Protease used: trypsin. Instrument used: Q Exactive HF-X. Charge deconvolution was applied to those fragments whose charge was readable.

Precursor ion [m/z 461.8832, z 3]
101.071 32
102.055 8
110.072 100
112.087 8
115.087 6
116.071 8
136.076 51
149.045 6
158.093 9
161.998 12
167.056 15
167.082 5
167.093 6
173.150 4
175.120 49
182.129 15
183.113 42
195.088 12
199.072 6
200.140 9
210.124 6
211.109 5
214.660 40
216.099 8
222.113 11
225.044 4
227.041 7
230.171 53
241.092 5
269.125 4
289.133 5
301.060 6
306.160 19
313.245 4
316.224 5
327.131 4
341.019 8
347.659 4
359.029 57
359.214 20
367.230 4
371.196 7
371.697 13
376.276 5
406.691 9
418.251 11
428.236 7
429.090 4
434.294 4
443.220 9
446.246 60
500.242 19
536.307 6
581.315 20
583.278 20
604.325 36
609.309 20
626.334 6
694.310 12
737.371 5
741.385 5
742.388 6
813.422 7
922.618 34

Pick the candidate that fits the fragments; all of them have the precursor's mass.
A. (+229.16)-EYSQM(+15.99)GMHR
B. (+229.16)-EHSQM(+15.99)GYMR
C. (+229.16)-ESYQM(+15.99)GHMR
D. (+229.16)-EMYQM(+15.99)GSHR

C
The matched b and y ions number 7 for A, 3 for B, 9 for C and 2 for D.

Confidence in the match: confident
Identified fragments:
| m/z | ion |
|---|---|
| 110.072 | H immonium |
| 446.246 | b2 |
| 230.171 | whole tag |
| 136.076 | Y immonium |
| 175.120 | y1 |
| 101.071 | Q immonium |
| 583.278 | y5-CH4SO |
| 581.315 | a3 |
| 359.214 | b1 |
| 609.309 | b3 |
| 500.242 | y4 |
| 306.160 | y2 |
| 195.088 | internal GH |
| 222.113 | y3++ |
| 418.251 | a2 |
| 158.093 | y1-NH3 |
| 443.220 | y3 |
| 102.055 | E immonium |
| 112.087 | R-NH3 immonium |
| 428.236 | b2-H2O |
| 167.093 | internal GH-CO |
| 289.133 | y2-NH3 |
| 737.371 | b4 |